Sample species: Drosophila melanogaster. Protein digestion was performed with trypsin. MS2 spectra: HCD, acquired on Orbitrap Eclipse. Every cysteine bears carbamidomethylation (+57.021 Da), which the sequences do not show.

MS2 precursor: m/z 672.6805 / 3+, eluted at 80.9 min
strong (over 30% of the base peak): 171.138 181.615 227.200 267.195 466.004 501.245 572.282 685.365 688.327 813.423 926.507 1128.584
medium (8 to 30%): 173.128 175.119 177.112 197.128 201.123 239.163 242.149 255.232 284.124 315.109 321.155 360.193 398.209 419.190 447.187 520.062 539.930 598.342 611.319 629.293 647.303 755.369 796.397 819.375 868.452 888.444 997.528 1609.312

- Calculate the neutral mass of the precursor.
  Result 2015.020 Da; calc: (m/z − 1.00728) × 3.

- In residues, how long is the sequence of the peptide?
  A total of 17 residues.

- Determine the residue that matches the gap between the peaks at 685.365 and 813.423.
  Spacing 128.058 -> glutamine (Q), residue mass 128.059.

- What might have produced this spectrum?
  {"ISPDAYIQMALQLAYYR": "99%"}

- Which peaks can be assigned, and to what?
  y(1)+ +R = 175.119; y(3)+ +YY = 501.245; y(4)+ +A = 572.282; y(5)+ +L = 685.365; y(6)+ +Q = 813.423; y(7)+ +L = 926.507; y(9)+ +MA = 1128.584; b(2)+ +IS = 201.123; b(6)+ = 647.303; b(8)+ +IQ = 888.444; y(2)-NH3+ = 321.155; y(6)-NH3+ = 796.397; b(6)-H2O+ = 629.293; a(2)+ = 173.128; internal-IQ = 242.149; internal-PDA = 284.124; internal-PDAY = 447.187; internal-PDAYIQ = 688.327

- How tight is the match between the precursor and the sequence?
  +0.5 ppm, based on a calculated m/z of 672.6802.

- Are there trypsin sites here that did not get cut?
  Zero.